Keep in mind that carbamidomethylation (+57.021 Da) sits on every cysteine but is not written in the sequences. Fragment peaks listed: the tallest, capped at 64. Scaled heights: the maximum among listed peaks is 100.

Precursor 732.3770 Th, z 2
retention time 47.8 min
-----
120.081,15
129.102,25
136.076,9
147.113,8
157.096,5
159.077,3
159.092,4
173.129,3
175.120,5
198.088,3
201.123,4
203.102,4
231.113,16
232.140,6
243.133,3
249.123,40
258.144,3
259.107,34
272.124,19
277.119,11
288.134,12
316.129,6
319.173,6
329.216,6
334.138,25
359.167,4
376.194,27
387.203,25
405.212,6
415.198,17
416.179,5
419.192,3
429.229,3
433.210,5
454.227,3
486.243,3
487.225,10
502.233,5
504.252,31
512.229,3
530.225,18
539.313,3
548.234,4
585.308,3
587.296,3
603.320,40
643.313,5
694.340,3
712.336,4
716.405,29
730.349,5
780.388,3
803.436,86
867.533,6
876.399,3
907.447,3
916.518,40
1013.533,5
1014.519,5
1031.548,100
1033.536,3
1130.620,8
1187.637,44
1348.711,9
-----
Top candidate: EFGVDLSLVQGSGR
Reliability: firm, 99%
Modified residues: none; Elemental formula: C63H102N18O22; Calculated monoisotopic mass: 1462.7416 Da; Mass error: -1.5 ppm; Explained intensity: 82%; Bond coverage: 12 of 13; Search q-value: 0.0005; Taxon: Legionella pneumophila
Identified fragments:
-----
120.081,15 "imm F"
129.102,25 "internal-GV-CO"
136.076,9 "?"
147.113,8 "?"
157.096,5 "internal-GV"
159.077,3 "?"
159.092,4 "?"
173.129,3 "internal-LS-CO"
175.120,5 "y1"
198.088,3 "?"
201.123,4 "internal-LS"
203.102,4 "?"
231.113,16 "?"
232.140,6 "y2"
243.133,3 "?"
249.123,40 "a2"
258.144,3 "?"
259.107,34 "b2-H2O"
272.124,19 "internal-GVD"
277.119,11 "b2"
288.134,12 "?"
316.129,6 "b3-H2O"
319.173,6 "y3"
329.216,6 "?"
334.138,25 "b3"
359.167,4 "y4-NH3"
376.194,27 "y4"
387.203,25 "?"
405.212,6 "a4"
415.198,17 "b4-H2O"
416.179,5 "?"
419.192,3 "internal-FGVD"
429.229,3 "?"
433.210,5 "b4"
454.227,3 "?"
486.243,3 "y5-H2O"
487.225,10 "y5-NH3"
502.233,5 "?"
504.252,31 "y5"
512.229,3 "?"
530.225,18 "b5-H2O"
539.313,3 "?"
548.234,4 "b5"
585.308,3 "y6-H2O"
587.296,3 "?"
603.320,40 "y6"
643.313,5 "b6-H2O"
694.340,3 "?"
712.336,4 "?"
716.405,29 "y7"
730.349,5 "b7-H2O"
780.388,3 "?"
803.436,86 "y8"
867.533,6 "?"
876.399,3 "?"
907.447,3 "?"
916.518,40 "y9"
1013.533,5 "y10-H2O"
1014.519,5 "y10-NH3"
1031.548,100 "y10"
1033.536,3 "?"
1130.620,8 "y11"
1187.637,44 "y12"
1348.711,9 "?"
-----

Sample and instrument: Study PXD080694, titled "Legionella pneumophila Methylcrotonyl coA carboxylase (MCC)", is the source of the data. Organisms in this study: Legionella pneumophila subsp. pneumophila and Legionella pneumophila subsp. pneumophila str. Philadelphia 1. Recorded for this sample: strain: Philadelphia 1 (ATCC 33152); extract: StrepXT affinity purification, SDS-PAGE gel band. The peptides result from digestion with trypsin. These spectra were measured on Orbitrap Exploris 240.